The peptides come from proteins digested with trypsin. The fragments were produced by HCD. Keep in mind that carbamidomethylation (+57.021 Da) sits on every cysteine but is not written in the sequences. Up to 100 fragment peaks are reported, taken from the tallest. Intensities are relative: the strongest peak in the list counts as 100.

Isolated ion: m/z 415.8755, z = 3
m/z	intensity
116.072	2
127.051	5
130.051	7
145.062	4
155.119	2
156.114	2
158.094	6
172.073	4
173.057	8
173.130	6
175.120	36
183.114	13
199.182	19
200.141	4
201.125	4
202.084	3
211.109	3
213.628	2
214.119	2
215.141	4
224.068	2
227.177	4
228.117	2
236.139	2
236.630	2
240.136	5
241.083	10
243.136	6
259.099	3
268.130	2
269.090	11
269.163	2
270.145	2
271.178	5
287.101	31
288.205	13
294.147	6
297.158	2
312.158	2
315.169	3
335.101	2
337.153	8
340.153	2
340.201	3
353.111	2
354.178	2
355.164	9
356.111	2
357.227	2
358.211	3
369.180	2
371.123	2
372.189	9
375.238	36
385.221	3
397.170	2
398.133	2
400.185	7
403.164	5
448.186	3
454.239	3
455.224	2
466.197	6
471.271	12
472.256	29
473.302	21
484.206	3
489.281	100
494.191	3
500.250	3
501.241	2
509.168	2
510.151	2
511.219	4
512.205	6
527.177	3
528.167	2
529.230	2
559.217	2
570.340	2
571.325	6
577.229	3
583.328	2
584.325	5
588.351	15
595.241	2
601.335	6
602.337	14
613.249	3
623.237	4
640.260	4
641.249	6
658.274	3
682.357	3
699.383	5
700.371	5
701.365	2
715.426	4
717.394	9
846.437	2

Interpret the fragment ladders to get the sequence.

The precursor has m/z 415.8755 and charge 3+, which gives a neutral mass of 1244.605 Da.

y series, read from the C-terminus, beginning at water plus a proton (19.018):
y1 175.120: +156.102 = R
y2 288.205: +113.085 = L/I
y3 375.238: +87.033 = S
y4 489.281: +114.043 = N
y5 588.351: +99.070 = V
y6 717.394: +129.043 = E
y7 846.437: +129.043 = E
Mass difference, last y ion to MH+: 399.17 = an unresolved gap

b ladder as read from the N-terminus, with a proton (1.007) as the base:
b2 173.057: +172.050 = possibly D + G (order not shown)
b3 287.101: +114.044 = N
b4 400.185: +113.084 = L/I
b5 529.230: +129.045 = E
b6 658.274: +129.044 = E

That gives [gap 172.050]NLEEVNSLR; these steps do not settle the rest. Each L may be isoleucine.

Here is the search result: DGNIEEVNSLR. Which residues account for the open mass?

172.050: DG, 172.048 by calculation
Calculated mass 1244.600 Da; observed 1244.605 Da.

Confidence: 99%
Fragment ions:
ion	m/z
a2	145.062
y1-NH3	158.094
internal-GN	172.073
b2	173.057
internal-SL-CO	173.130
y1	175.120
internal-SL-H2O	183.114
internal-SL	201.125
internal-NS	202.084
internal-VN	214.119
internal-IE-CO	215.141
y4-H2O++	236.139
y4-NH3++	236.630
internal-IE	243.136
b3-H2O	269.090
y2-NH3	271.178
b3	287.101
y2	288.205
internal-NSL-H2O	297.158
internal-NSL	315.169
y3-H2O	357.227
y3-NH3	358.211
a4	372.189
y3	375.238
b4	400.185
y4-H2O	471.271
y4-NH3	472.256
y4	489.281
b5-H2O	511.219
b5-NH3	512.205
b5	529.230
y5-H2O	570.340
y5-NH3	571.325
y5	588.351
b6-H2O	640.260
b6-NH3	641.249
b6	658.274
y6-H2O	699.383
y6-NH3	700.371
y6	717.394
y7	846.437